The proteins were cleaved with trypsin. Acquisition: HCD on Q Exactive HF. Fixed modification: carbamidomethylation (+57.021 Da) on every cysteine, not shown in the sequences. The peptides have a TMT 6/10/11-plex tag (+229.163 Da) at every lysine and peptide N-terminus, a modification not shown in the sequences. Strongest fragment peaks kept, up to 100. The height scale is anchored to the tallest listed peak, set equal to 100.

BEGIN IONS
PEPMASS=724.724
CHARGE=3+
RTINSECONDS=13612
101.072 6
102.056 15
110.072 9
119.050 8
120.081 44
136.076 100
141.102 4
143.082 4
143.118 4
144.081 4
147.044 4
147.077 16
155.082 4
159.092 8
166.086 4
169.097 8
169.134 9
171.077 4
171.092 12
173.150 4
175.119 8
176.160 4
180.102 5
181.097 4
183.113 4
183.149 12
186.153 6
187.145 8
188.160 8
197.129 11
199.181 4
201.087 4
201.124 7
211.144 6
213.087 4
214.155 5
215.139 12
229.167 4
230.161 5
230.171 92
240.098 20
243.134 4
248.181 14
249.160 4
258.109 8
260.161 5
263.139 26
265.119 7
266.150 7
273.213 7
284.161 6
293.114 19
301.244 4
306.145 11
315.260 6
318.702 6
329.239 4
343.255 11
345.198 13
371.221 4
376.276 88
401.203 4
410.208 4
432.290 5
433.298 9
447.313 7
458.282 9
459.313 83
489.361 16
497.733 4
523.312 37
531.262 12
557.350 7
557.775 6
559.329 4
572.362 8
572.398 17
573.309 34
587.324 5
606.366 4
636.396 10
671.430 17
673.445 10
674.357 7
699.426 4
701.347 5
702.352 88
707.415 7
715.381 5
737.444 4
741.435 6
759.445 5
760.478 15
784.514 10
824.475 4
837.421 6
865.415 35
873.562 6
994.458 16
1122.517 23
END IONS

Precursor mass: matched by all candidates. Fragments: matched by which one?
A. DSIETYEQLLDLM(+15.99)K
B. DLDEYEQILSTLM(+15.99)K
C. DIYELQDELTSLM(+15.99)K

Select B (DLDEYEQILSTLM(+15.99)K). Totals of matched b and y ions: 6 for A, 13 for B and 7 for C.

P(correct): 99%
Ion assignments: 101.07 immonium Q; 102.06 immonium E; 136.08 immonium Y; 230.17 whole tag; 318.70 y3++; 345.20 b1+; 376.28 y1+; 458.28 b2+; 459.31 y2-CH4SO+; 523.31 y2+; 572.40 y3-CH4SO+; 573.31 b3+; 636.40 y3+; 673.45 y4-CH4SO+; 674.36 a4+; 702.35 b4+; 737.44 y4+; 760.48 y5-CH4SO+; 824.48 y5+; 837.42 a5+; 865.42 b5+; 873.56 y6-CH4SO+; 994.46 b6+; 1122.52 b7+